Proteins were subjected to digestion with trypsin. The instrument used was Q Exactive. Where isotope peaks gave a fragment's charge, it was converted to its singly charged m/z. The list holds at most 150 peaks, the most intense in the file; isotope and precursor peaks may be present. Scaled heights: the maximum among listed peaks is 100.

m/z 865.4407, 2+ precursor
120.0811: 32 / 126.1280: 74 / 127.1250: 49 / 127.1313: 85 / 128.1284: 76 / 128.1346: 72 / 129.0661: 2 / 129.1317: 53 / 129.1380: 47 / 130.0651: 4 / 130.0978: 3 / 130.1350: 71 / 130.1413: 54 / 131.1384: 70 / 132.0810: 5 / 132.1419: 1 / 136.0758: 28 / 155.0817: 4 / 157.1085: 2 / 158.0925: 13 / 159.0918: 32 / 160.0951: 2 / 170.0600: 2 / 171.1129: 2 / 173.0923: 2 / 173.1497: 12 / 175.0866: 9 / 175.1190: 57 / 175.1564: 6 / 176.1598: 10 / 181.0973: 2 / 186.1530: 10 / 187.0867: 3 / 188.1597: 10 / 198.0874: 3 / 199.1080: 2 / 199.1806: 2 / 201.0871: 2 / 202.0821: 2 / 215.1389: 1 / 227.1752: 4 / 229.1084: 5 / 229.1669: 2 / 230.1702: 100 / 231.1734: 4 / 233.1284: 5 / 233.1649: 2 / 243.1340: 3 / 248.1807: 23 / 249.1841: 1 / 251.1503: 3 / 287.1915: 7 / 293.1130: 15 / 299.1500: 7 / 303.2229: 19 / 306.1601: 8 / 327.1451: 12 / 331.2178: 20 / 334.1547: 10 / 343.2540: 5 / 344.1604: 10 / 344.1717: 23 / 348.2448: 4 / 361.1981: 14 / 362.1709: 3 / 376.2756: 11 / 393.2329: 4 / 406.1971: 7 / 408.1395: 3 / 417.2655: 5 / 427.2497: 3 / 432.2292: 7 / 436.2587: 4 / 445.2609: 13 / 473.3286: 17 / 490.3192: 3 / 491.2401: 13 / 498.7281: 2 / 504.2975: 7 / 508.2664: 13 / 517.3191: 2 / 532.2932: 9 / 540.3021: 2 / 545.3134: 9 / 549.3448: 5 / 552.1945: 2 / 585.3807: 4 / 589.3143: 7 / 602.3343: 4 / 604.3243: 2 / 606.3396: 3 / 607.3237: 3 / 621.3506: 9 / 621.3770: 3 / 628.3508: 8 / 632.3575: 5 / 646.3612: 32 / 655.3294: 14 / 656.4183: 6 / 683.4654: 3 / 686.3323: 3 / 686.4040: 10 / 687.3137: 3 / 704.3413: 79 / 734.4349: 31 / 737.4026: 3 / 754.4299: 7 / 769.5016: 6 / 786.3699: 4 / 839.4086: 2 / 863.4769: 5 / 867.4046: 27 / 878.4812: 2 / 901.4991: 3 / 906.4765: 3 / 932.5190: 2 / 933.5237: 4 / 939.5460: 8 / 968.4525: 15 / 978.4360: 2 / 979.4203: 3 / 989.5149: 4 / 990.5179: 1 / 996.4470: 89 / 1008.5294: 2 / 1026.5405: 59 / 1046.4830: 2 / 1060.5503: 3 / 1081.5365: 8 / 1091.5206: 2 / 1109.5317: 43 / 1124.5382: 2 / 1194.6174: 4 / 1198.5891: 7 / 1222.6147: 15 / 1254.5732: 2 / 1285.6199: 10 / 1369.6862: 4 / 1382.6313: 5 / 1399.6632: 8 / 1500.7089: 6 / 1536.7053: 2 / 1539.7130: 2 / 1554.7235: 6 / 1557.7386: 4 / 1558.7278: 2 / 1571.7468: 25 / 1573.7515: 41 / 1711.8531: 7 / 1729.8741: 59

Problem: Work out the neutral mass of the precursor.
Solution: Neutral mass: 1728.867 Da; formula: (m/z − 1.00728) × 2.

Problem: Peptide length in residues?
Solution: 12 residues in total.

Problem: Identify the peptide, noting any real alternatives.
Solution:
* (tmt)-TNSGDYELLFWR | 99%

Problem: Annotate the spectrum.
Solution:
- 230.1702: intact tag
- 996.4470: b7
- 127.1313: reporter
- 704.3413: b5
- 128.1284: reporter
- 126.1280: reporter
- 128.1346: reporter
- 130.1350: reporter
- 131.1384: reporter
- 1729.8741: p
- 1026.5405: y7
- 175.1190: y1
- 130.1413: reporter
- 129.1317: reporter
- 127.1250: reporter
- 129.1380: reporter
- 1109.5317: b8
- 159.0918: imm. W
- 120.0811: imm. F
- 734.4349: y5
- 136.0758: imm. Y
- 867.4046: b6
- 344.1717: y2-17
- 331.2178: b1
- 303.2229: a1
- 1222.6147: b9
- 293.1130: int YE
- 968.4525: a7
- 361.1981: y2
- 445.2609: b2
- 491.2401: y3-17
- 508.2664: y3
- 158.0925: y1-17
- 1285.6199: y10
- 334.1547: int FW
- 621.3506: y4
- 532.2932: b3
- 1399.6632: y11
- 306.1601: int FW-28
- 1081.5365: a8
- 1198.5891: y9
- 504.2975: a3
- 406.1971: int YEL
- 589.3143: b4
- 1382.6313: y11-17
- 863.4769: y6
- 417.2655: a2
- 1369.6862: b10
- 227.1752: int LL
- 1194.6174: a9
- 231.1734: intact tag+i
- 243.1340: int EL
- 427.2497: b2-18
- 686.3323: b5-18
- 687.3137: b5-17
- 408.1395: int DYE
- 979.4203: b7-17
- 1008.5294: y7-18
- 978.4360: b7-18
- 157.1085: y1-18
- 839.4086: a6
- 604.3243: y4-17
- 1091.5206: b8-18
- 160.0951: imm. W+i
- 202.0821: int NS
- 1124.5382: y8-17
- 199.1806: int LL-28
- 215.1389: int EL-28
- 132.1419: reporter+i

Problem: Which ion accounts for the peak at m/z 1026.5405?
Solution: Peak m/z 1026.5405 -> y7: the last 7 residues (YELLFWR), charge 1+.

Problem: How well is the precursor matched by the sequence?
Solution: Calculated m/z 865.4410 implies an error of -0.3 ppm.

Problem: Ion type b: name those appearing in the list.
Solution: b1, b2, b3, b4, b5, b6, b7, b8, b9 and b10.